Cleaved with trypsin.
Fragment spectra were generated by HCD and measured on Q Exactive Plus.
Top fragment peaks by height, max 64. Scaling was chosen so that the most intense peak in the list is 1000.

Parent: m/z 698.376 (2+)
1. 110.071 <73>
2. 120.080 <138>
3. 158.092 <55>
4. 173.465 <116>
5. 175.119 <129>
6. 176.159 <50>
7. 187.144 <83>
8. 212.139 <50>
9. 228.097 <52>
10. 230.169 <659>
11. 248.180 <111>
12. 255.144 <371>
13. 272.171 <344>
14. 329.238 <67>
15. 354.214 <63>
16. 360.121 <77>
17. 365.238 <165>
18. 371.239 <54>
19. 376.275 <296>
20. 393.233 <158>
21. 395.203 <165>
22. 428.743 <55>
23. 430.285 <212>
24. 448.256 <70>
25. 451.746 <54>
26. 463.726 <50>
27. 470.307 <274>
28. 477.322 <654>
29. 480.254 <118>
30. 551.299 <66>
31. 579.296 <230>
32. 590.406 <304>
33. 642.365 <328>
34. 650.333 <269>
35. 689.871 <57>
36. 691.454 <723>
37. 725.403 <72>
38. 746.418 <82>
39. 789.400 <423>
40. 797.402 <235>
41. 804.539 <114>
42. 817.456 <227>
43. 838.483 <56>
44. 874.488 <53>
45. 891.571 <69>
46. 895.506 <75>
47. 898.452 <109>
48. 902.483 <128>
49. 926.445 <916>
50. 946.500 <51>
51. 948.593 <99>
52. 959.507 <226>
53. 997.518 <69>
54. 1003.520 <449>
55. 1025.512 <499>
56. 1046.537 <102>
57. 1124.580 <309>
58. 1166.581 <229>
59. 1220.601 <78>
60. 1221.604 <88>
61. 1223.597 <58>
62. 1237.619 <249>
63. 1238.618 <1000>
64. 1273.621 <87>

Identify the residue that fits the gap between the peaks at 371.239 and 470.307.
gap=99.068; residue=valine (V); residue mass=99.068

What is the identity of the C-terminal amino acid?
The residue is arginine (R).

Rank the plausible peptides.
(+229.16)-YGEAFEVVPR
Assignment confidence: secure
Other candidates: n/a

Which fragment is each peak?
[(120.080, "F immonium"), (158.092, "y1-17"), (175.119, "y1"), (230.169, "tag ion"), (255.144, "y2-17"), (272.171, "y2"), (354.214, "y3-17"), (365.238, "a1"), (371.239, "y3"), (393.233, "b1"), (470.307, "y4"), (551.299, "a3"), (579.296, "b3"), (650.333, "b4"), (746.418, "y6"), (797.402, "b5"), (817.456, "y7"), (898.452, "a6"), (926.445, "b6"), (946.500, "y8"), (997.518, "a7"), (1003.520, "y9"), (1025.512, "b7"), (1124.580, "b8")]
Probable co-eluting peptide: (+229.16)-VTPDM(+15.99)LGSTGSITITK(+229.16), 3+, precursor 699.06. Ions: y1 376.275, b2 430.285, y2 477.322, y3 590.406, b4 642.365, y4 691.454, b5 789.400, y5 804.539, y6 891.571, b6 902.483, y7 948.593, b7 959.507, b8 1046.537